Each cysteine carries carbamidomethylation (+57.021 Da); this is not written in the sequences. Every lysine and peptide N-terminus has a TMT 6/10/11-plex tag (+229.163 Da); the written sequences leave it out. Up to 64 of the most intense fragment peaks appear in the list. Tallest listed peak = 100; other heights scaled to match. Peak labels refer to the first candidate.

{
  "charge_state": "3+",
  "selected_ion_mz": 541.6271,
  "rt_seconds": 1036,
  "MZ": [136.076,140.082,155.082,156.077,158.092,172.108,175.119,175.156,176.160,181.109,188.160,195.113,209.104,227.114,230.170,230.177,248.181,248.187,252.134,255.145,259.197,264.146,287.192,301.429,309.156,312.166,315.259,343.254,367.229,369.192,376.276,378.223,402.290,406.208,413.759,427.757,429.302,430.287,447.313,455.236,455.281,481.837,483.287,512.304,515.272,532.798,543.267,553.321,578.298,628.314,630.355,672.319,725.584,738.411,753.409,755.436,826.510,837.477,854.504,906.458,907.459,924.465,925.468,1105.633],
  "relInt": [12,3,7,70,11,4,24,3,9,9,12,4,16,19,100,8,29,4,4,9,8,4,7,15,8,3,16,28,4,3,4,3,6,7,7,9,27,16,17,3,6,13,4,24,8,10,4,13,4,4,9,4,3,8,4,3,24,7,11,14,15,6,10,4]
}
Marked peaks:
156.08 → y1
227.11 → y2
672.32 → y7
287.19 → b1
755.44 → b6
378.22 → b6^2
854.50 → b7
427.76 → b7^2
1105.63 → b10
553.32 → b10^2
630.36 → b12^2
209.10 → y2-18
483.29 → b3-17
738.41 → b6-17
837.48 → b7-17
259.20 → a1
826.51 → a7
252.13 → internal PPG
309.16 → internal PGPG
406.21 → internal PPGPG
543.27 → internal PPGPGH
230.17 → tag ion
Matches:
* GRGPGTVPPGPGHAH (99%)
Mods: only the fixed ones; Calculated monoisotopic mass: 1621.8640 Da; Error: -2.8 ppm; Explained intensity: 45%; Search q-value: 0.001; From protein: Adhesion G protein-coupled receptor B2 (Adgrb2, Q8CGM1); Protein positions: 779-793; Protein's organism: Mus musculus; Observed mass: 1621.859 Da; Residues whose order the peaks leave open: R2-T6, P9-G10, P11-G12

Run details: Sample source (organism): Mus musculus. Sample details: run type: fraction series; material: hippocampus; time: 12 months of age; extract: RIPA-insoluble fraction (8 M urea, 2% SDS); tmt mix: wild type and N40K transgenic; fraction: 30. Protein cleavage by trypsin. Run on Q Exactive HF, fragmented with HCD.